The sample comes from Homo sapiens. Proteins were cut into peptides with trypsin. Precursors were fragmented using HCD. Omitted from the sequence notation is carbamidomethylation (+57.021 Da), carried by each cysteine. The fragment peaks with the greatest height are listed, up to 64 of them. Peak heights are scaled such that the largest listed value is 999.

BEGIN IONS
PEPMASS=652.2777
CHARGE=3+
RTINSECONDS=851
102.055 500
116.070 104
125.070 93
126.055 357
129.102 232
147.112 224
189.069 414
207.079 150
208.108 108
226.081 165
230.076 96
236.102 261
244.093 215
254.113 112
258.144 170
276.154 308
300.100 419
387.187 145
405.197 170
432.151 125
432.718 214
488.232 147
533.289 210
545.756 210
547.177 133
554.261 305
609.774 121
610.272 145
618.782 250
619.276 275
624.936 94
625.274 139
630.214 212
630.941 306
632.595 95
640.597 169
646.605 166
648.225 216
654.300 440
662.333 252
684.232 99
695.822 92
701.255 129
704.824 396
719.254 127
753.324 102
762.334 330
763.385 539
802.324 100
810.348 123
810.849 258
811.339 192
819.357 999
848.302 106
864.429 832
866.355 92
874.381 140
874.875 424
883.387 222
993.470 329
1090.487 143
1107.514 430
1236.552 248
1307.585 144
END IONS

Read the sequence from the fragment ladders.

Neutral mass 1953.811 Da (precursor m/z 652.2777, 3+).

y series from the C-terminal end, starting value H2O + H+ (19.018):
y1 147.112: +128.094 = K
y2 276.154: +129.042 = E
y3 405.197: +129.043 = E
y4 533.289: +128.092 = K
y5 662.333: +129.044 = E
y6 763.385: +101.052 = T
y7 864.429: +101.044 = T
y8 993.470: +129.041 = E
y9 1107.514: +114.044 = N
y10 1236.552: +129.038 = E
y11 1307.585: +71.033 = A
Mass difference, last y ion to MH+: 647.23 = unidentified residues

b series, N-terminal residue first, counted from a proton (1.007):
b? 432.151: +431.144 = unidentified residues
b? 547.177: +115.026 = D
b? 648.225: +101.048 = T
b? 848.302: +200.077 = a gap, perhaps A + E

What the steps support is <431.144>DTAENETTEKEEK; they leave the rest open.

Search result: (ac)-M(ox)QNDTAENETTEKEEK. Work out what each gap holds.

431.144 Da is (ac)-M(ox)QN, whose residues add up to 431.147.
The whole peptide comes to 1953.811 Da, against 1953.811 measured.

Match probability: 99%
Peak annotations:
147.112: y1 +K
276.154: y2 +E
405.197: y3 +E
533.289: y4 +K
662.333: y5 +E
763.385: y6 +T
864.429: y7 +T
432.718: y7++
993.470: y8 +E
1107.514: y9 +N
554.261: y9++
1236.552: y10 +E
618.782: y10++
1307.585: y11 +A
654.300: y11++
704.824: y12++ +T
762.334: y13++ +D
819.357: y14++ +N
883.387: y15++ +Q
432.151: b3 +(ac)-M(ox)QN
547.177: b4 +D
648.225: b5 +T
848.302: b7 +AE
129.102: y1-H2O
258.144: y2-H2O
387.187: y3-H2O
488.232: y8-H2O++
1090.487: y9-NH3
609.774: y10-H2O++
610.272: y10-NH3++
695.822: y12-H2O++
753.324: y13-H2O++
810.348: y14-H2O++
810.849: y14-NH3++
874.381: y15-H2O++
874.875: y15-NH3++
254.113: b2-CH4SO
300.100: b2-H2O
630.214: b5-H2O
701.255: b6-H2O
630.941: precursor-CH4SO+++
646.605: precursor-NH3+++
226.081: int(EN-H2O)
230.076: int(ND)
244.093: int(EN)
102.055: immonium E